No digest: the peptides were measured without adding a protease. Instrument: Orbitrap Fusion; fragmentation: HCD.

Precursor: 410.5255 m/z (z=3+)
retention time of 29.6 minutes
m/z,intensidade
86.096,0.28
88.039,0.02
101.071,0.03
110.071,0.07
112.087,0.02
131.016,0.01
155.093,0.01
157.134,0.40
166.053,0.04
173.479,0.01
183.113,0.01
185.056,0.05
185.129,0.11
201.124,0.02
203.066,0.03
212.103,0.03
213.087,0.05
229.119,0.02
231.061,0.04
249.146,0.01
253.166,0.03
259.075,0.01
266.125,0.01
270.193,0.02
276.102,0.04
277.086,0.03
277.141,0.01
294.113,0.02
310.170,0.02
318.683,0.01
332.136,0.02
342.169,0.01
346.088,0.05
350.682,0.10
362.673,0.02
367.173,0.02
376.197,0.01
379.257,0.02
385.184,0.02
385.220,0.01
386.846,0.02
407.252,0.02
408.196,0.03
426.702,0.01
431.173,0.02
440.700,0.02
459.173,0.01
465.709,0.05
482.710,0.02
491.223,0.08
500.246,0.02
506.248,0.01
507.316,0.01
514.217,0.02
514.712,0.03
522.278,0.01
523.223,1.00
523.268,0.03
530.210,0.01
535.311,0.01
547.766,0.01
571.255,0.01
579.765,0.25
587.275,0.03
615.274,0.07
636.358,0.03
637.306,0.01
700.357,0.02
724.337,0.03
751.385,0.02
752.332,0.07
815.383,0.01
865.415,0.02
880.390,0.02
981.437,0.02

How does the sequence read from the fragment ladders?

Precursor record: m/z 410.5255 | charge 3+ | neutral mass 1228.555 Da.

Take water plus a proton (19.018) as the start and read the y series from the C-terminus:
y1 166.053: +147.035 = M(+15.99)
y2 294.113: +128.060 = Q
y3 431.173: +137.060 = H
y4 587.275: +156.102 = R
y5 700.357: +113.082 = L/I
y6 815.383: +115.026 = D
Step from the last y ion to MH+: 414.18 = a gap, not read here

The b ions, taken from the N-terminus, build up from a proton (1.007):
b2 185.129: +184.122 = a gap that could be A + L/I
b? 530.210: +345.081 = a gap, not read here

The complement of y 815.383 lies 230.06 from b 185.129: a gap consistent with D + D

Putting the steps together: [184.122][230.06]DLRHQM[+15.9949]. This is not a full sequence. Each L may be isoleucine.

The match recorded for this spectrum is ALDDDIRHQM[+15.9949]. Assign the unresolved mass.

The gap of 184.122 is AL, calculated 184.121.
The gap of 230.06 is DD, calculated 230.054.
The peptide's calculated mass is 1228.551 Da.

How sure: 99%
Marked peaks:
- 86.096: imm. L/I
- 88.039: imm. D
- 101.071: imm. Q
- 110.071: imm. H
- 112.087: imm. R-NH3
- 157.134: a2
- 166.053: y1
- 185.129: b2
- 201.124: internal LD-CO
- 203.066: internal DD-CO
- 229.119: internal LD
- 231.061: internal DD
- 266.125: internal HQ
- 270.193: internal IR
- 276.102: y2-H2O
- 277.086: y2-NH3
- 294.113: y2
- 318.683: y5-CH4SO^2
- 342.169: y5-NH3^2
- 346.088: internal DDD
- 350.682: y5^2
- 367.173: y3-CH4SO
- 376.197: y6-CH4SO^2
- 385.220: internal DIR
- 386.846: y9^3
- 407.252: internal IRH
- 408.196: y6^2
- 431.173: y3
- 459.173: internal LDDD
- 465.709: y7^2
- 491.223: y8-CH4SO^2
- 500.246: internal DDIR
- 514.217: y8-H2O^2
- 514.712: y8-NH3^2
- 522.278: internal DIRH
- 523.223: y8^2
- 530.210: b5
- 535.311: internal IRHQ
- 547.766: y9-CH4SO^2
- 571.255: y9-NH3^2
- 579.765: y9^2
- 587.275: y4
- 636.358: y5-CH4SO
- 700.357: y5
- 751.385: y6-CH4SO
- 815.383: y6
- 981.437: y8-CH4SO